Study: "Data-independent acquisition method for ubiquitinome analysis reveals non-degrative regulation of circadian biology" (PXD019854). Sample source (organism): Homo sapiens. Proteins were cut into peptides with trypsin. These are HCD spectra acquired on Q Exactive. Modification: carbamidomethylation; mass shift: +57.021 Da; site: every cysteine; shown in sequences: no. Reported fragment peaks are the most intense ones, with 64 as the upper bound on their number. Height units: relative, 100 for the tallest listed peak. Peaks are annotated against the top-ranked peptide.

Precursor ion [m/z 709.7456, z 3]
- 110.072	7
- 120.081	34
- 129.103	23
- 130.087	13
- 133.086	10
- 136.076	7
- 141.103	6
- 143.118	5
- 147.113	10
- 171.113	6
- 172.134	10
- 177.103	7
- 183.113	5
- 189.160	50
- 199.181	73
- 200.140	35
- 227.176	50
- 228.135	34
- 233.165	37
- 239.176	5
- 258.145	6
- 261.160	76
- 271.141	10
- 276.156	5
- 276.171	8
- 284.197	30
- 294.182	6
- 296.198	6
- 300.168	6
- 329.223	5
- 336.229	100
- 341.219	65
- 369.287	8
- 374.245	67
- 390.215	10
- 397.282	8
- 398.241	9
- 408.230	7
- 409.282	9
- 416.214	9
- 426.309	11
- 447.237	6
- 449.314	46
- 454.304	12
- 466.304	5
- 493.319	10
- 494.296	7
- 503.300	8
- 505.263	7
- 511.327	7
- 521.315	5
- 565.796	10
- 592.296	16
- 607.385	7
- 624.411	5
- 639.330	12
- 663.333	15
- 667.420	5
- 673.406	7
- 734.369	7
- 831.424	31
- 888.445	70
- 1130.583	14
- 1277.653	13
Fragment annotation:
| m/z | ion |
|---|---|
| 120.08 | imm F |
| 129.10 | y1-18 |
| 130.09 | y1-17 |
| 147.11 | y1 |
| 199.18 | a2 |
| 227.18 | b2 |
| 258.15 | y2-18 |
| 276.16 | y2 |
| 284.20 | int(ILG) |
| 341.22 | b3 |
| 374.25 | int(LIF) |
| 397.28 | int(ILGL) |
| 398.24 | int(NILG) |
| 416.21 | y8^2 |
| 426.31 | a4 |
| 447.24 | int(FK[GG]G) |
| 454.30 | b4 |
| 503.30 | int(IFK[GG]) |
| 505.26 | y4 |
| 565.80 | y10^2 |
| 592.30 | y5 |
| 607.39 | b6-17 |
| 624.41 | b6 |
| 639.33 | y11^2 |
| 663.33 | y6 |
| 734.37 | y7 |
| 831.42 | y8 |
| 888.45 | y9 |
| 1130.58 | y10 |
| 1277.65 | y11 |
Sequences that fit: {"LLNILGLIFK[GG]GPAASTQEK": "confident"}
Mass error: +2.4 ppm
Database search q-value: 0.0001
Source protein: Condensin complex subunit 1 (NCAPD2, Q15021)
Location: 562-580
Organism: Homo sapiens
Observed mass: 2126.215 Da
Stretches of unproven order: L5-G6, T16-Q17